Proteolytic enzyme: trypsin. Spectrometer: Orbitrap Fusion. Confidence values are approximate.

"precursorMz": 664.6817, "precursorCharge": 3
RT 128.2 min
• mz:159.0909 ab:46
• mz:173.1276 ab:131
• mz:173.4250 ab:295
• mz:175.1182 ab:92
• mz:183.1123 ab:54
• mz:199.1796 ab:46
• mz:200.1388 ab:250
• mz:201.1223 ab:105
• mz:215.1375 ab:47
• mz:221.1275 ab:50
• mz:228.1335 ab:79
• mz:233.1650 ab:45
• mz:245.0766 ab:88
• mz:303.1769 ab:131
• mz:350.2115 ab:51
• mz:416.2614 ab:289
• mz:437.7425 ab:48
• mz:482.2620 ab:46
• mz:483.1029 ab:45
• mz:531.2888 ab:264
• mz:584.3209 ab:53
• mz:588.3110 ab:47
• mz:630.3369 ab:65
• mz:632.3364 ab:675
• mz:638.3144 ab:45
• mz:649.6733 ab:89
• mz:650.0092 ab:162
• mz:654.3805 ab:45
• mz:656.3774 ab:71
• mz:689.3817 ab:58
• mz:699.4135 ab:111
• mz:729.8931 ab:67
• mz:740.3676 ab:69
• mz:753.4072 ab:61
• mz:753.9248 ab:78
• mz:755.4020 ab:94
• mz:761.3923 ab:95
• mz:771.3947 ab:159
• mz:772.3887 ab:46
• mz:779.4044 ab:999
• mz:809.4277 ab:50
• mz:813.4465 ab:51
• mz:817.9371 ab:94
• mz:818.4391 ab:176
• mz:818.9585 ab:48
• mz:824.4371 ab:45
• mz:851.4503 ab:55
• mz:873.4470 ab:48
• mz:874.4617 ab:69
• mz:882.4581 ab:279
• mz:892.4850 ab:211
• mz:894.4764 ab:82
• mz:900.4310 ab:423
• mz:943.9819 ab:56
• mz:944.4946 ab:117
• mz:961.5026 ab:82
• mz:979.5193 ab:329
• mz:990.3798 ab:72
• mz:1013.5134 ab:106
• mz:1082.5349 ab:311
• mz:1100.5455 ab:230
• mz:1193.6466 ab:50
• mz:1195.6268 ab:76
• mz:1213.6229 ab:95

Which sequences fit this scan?
KVEEGLDELSLFTDLGAR
Chance of being right: 99%
Other candidates: none close

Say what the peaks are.
175.1182 = y1, 303.1769 = y3, 416.2614 = y4, 531.2888 = y5, 632.3364 = y6, 779.4044 = y7, 892.4850 = y8, 979.5193 = y9, 771.3947 = b7, 900.4310 = b8, 1013.5134 = b9, 1100.5455 = b10, 1213.6229 = b11, 761.3923 = y7-H2O, 437.7425 = y8-H2O(2+), 961.5026 = y9-H2O, 1082.5349 = b10-H2O, 1195.6268 = b11-H2O, 173.1276 = int(LS-CO), 183.1123 = int(LS-H2O), 201.1223 = int(LS), 245.0766 = int(DE)

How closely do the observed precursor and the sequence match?
The theoretical m/z is 664.6810, which gives an error of +1.1 ppm.

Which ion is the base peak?
The identity of the m/z 779.4044 peak is y7: the last 7 residues (FTDLGAR), charge 1+.